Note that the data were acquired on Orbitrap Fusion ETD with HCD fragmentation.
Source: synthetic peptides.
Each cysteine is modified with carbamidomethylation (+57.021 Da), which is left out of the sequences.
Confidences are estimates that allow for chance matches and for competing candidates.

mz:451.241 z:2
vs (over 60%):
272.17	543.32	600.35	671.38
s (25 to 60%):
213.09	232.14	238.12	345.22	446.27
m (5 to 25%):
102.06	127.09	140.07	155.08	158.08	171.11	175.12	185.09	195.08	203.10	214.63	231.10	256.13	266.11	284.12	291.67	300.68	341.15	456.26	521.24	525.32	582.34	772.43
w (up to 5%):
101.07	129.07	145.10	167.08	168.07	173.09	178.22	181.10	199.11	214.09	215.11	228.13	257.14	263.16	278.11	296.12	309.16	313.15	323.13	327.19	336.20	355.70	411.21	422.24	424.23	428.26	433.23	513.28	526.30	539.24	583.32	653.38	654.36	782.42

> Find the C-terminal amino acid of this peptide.
Arginine [R].

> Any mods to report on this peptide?
Nope.

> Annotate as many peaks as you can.
175.12 is y1; 232.14 is y2; 345.22 is y3; 446.27 is y4; 543.32 is y5; 272.17 is y5++; 600.35 is y6; 300.68 is y6++; 671.38 is y7; 336.20 is y7++; 772.43 is y8; 231.10 is b2; 215.11 is y2-NH3; 428.26 is y4-H2O; 214.63 is y4-H2O++; 525.32 is y5-H2O; 526.30 is y5-NH3; 263.16 is y5-H2O++; 582.34 is y6-H2O; 583.32 is y6-NH3; 291.67 is y6-H2O++; 653.38 is y7-H2O; 654.36 is y7-NH3; 213.09 is b2-H2O; 284.12 is b3-H2O; 341.15 is b4-H2O; 539.24 is b6-H2O; 102.06 is a1; 203.10 is a2; 101.07 is int(AG-CO); 127.09 is int(GP-CO); 129.07 is int(AG); 145.10 is int(TA-CO); 155.08 is int(GP); 171.11 is int(LG); 173.09 is int(TA); 181.10 is int(PT-H2O); 199.11 is int(PT); 238.12 is int(GPT-H2O); 256.13 is int(GPT); 214.09 is b2-H2O isotope

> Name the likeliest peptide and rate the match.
{"ETAGPTLGR": "very strong"}

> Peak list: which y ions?
y1, y2, y3, y4, y5, y6, y7 and y8.

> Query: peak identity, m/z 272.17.
It is y5++ at m/z 272.17: the last 5 residues (PTLGR), charge 2+.

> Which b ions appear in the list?
b2.